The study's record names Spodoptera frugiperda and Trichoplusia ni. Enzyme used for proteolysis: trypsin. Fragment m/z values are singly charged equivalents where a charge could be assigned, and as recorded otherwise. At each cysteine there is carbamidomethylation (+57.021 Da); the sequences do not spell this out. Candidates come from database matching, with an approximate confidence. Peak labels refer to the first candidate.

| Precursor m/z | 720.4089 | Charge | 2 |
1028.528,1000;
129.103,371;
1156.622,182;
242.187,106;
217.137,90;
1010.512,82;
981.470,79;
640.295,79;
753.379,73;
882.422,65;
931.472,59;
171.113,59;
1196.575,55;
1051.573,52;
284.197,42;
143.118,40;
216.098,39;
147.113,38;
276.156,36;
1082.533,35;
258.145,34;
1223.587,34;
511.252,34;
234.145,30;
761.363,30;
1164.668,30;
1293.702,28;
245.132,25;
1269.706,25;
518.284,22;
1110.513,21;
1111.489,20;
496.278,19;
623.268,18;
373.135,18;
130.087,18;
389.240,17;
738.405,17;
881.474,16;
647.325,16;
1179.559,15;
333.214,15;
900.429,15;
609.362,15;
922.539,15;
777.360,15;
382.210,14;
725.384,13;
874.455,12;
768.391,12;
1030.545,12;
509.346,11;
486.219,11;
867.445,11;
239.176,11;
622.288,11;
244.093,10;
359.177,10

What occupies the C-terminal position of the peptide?
Lysine, symbol K.

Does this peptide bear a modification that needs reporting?
No modifications to list.

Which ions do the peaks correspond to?
y1-H2O at 129.103, y1-NH3 at 130.087, a2 at 143.118, y1 at 147.113, b2 at 171.113, internal-NE-CO at 216.098, internal-LK at 242.187, internal-NE at 244.093, y2-H2O at 258.145, y2 at 276.156, b3 at 284.197, internal-NEE at 373.135, internal-PGLN at 382.210, y3 at 389.240, internal-LNEE at 486.219, b5 at 509.346, internal-PGLNE at 511.252, y4 at 518.284, internal-PGLNEE at 640.295, y5 at 647.325, y6 at 761.363, y7 at 874.455, b9 at 922.539, y8 at 931.472, y9-H2O at 1010.512, y9 at 1028.528, b10 at 1051.573, y10 at 1156.622, b11 at 1164.668, y11 at 1269.706, b12 at 1293.702

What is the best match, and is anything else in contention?
GLLKPGLNEEIEK
Certainty: 0.99

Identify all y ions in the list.
y1, y2, y3, y4, y5, y6, y7, y8, y9, y10 and y11.

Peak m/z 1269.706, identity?
m/z 1269.706 is identified as y11, representing the last 11 residues (LKPGLNEEIEK), charge 1+.

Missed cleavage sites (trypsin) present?
No.